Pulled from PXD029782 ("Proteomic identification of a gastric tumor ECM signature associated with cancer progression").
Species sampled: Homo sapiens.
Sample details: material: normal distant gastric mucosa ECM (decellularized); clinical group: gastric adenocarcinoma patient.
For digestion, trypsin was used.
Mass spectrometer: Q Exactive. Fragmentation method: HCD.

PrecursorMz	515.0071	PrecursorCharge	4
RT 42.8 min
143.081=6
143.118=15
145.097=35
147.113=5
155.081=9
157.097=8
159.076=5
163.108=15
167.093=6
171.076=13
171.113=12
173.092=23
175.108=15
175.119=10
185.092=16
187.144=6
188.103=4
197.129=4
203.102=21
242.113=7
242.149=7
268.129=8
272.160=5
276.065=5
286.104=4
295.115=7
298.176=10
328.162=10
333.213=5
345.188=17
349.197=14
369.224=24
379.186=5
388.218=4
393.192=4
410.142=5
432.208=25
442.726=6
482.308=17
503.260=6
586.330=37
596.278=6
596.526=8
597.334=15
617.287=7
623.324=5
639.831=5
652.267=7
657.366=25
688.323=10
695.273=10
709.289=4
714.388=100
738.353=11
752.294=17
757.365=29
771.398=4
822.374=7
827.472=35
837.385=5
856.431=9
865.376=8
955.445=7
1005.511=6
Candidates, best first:
  DGPRGPTGPIGPP(ox)GPAGQP(ox)GDK: tentative, 40%
  other: tentative, 60%
Peak identities: 147.113 = y1, 432.208 = y4, 617.287 = y6, 688.323 = y7, 393.192 = y8^2, 955.445 = y10, 738.353 = b8, 1005.511 = b11, 503.260 = b11^2, 242.113 = a3